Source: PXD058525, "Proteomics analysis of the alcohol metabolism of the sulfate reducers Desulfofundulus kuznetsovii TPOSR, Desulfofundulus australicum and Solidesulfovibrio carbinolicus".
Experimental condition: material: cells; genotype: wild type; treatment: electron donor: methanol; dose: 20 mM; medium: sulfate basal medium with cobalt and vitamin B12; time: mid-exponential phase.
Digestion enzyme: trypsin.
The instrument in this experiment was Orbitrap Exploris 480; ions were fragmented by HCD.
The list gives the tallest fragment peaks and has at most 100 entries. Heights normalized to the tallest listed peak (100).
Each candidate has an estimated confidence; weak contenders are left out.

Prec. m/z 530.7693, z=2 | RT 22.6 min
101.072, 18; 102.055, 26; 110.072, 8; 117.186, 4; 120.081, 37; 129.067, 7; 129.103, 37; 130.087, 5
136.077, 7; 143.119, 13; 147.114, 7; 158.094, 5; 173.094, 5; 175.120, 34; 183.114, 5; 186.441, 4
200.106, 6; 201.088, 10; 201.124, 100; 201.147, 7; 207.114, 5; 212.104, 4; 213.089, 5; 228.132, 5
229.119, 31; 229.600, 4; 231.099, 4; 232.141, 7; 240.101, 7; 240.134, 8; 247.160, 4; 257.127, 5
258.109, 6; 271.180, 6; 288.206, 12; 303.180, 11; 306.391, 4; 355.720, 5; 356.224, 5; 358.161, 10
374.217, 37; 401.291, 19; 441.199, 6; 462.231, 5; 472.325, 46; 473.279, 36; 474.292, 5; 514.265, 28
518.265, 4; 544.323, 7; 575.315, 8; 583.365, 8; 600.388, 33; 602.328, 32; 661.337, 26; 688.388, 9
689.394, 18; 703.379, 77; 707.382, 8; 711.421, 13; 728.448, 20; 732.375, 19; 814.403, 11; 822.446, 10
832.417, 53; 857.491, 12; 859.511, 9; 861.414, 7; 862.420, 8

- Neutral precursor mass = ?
  1059.524 Da [(m/z − 1.00728) × 2].

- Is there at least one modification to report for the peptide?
  Nope.

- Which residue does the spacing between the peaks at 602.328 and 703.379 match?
  The residue matching the gap of 101.051 is threonine (T), residue mass 101.048.

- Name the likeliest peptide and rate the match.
  DLETEVAAGR
Est. probability: 99%

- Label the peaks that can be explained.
  101.072 = internal AG-CO; 102.055 = Imm-E; 129.067 = internal AG; 158.094 = y1-NH3; 175.120 = y1; 201.124 = a2; 213.089 = internal ET-H2O; 229.119 = b2; 231.099 = internal ET; 232.141 = y2; 303.180 = y3; 358.161 = b3; 374.217 = y4; 441.199 = b4-H2O; 473.279 = y5; 602.328 = y6; 703.379 = y7; 814.403 = y8-H2O; 832.417 = y8
Likely co-fragmented peptide: KQGEAFAEQQALLR, charge 3, m/z 530.29; its peaks: 288.206 = y2; 401.291 = y3; 472.325 = y4; 514.265 = b5; 600.388 = y5; 661.337 = b6; 728.448 = y6; 732.375 = b7; 857.491 = y7; 861.414 = b8